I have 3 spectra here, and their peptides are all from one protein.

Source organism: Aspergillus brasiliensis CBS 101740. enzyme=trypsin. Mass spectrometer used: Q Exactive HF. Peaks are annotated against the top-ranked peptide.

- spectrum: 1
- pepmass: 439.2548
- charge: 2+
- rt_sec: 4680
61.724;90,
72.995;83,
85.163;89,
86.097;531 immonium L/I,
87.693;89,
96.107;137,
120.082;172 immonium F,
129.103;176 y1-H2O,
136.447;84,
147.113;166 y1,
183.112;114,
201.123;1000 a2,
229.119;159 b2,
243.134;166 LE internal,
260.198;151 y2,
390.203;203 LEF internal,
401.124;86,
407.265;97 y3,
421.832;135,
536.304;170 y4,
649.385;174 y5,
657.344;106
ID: DLLEFIK
Confidence in the match: very strong
Lower-ranked matches: none found

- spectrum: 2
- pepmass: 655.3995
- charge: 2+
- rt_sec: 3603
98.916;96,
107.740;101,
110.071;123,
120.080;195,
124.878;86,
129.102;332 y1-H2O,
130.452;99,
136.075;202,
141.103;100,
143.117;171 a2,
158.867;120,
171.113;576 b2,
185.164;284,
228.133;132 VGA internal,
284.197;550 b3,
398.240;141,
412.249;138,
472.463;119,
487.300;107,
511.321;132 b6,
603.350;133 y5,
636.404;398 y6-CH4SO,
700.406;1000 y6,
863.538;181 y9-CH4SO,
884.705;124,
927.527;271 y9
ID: AVLVGAVPPLM[Oxidation]VK
Confidence in the match: very strong
Lower-ranked matches: none found

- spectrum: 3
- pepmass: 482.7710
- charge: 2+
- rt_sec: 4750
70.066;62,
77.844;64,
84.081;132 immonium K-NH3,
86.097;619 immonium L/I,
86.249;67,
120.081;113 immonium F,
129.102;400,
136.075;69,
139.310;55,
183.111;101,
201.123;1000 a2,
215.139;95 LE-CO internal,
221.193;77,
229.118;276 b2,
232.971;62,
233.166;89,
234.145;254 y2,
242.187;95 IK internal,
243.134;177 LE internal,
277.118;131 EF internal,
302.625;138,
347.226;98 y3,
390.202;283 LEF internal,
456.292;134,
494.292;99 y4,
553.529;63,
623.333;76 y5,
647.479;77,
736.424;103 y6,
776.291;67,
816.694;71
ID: DLLEFIKS
Confidence in the match: very strong
Lower-ranked matches: none found

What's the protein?
AB hydrolase-1 domain-containing protein (ASPBRDRAFT_49006, A0A1L9U3X5).

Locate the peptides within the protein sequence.
AVLVGAVPPLMVK (118-130), DLLEFIK (269-275), DLLEFIKS (269-276).

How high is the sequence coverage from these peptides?
Out of 276 residues, 21; that is 8%.